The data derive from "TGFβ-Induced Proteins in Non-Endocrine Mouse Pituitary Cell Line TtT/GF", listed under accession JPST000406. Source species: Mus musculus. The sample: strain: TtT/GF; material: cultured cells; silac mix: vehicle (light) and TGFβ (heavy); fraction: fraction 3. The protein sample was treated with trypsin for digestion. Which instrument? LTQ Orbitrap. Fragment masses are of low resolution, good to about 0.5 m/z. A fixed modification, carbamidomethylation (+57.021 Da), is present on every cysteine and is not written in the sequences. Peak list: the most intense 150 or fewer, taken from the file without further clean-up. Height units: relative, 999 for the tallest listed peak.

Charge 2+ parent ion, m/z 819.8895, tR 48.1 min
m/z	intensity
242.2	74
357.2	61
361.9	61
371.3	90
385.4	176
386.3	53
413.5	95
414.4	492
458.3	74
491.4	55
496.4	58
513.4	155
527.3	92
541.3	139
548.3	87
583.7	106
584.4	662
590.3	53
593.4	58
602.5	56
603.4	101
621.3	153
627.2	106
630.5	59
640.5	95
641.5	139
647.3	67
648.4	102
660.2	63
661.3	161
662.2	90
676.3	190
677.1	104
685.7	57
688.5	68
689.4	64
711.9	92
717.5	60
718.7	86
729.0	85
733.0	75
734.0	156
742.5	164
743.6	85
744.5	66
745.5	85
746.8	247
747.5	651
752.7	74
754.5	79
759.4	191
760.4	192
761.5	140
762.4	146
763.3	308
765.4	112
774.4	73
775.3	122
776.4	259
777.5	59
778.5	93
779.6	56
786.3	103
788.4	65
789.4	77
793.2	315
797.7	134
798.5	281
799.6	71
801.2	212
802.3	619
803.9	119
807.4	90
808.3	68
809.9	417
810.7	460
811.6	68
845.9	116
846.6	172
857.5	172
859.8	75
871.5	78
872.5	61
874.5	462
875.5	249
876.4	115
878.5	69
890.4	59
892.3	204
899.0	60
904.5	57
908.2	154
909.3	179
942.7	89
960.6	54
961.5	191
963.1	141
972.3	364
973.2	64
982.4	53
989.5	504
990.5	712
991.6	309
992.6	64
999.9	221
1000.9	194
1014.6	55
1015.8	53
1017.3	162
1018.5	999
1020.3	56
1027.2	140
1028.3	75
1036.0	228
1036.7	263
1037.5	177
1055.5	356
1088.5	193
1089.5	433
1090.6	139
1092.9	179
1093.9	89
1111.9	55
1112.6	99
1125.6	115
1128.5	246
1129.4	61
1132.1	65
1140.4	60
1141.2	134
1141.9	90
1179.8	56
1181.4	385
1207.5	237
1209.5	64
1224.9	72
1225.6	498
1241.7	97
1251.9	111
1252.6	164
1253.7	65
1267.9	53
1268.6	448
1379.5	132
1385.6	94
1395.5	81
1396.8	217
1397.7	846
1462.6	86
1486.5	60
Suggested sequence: IQESYGDVYGICTK(+6.02)
Match confidence: 99%
Monoisotopic mass: 1637.7703 Da
Intensity explained: 38%
Bond coverage: 13 of 13
Observed mass: 1637.764 Da
Annotation: b2 (242.2), b3 (371.3), y3 (414.4), b4 (458.3), y4 (527.3), y5 (584.4), a5 (593.4), b5-H2O (603.4), b5 (621.3), b6-H2O (660.2), b6-NH3 (661.3), b6-NH3 M+1 (662.2), y6 (747.5), y13++ (763.3), b7-H2O (775.3), b7-NH3 (776.4), b7-NH3 M+1 (777.5), b7 (793.2), prec-H2O++ (810.7), y7 (846.6), b8-H2O (874.5), b8-H2O M+1 (875.5), b8 (892.3), y8 (961.5), y9 (1018.5), b9 (1055.5), b10 (1112.6), y10 (1181.4), b11 (1225.6), y11 (1268.6), b12 (1385.6), y12 (1397.7), b13 (1486.5)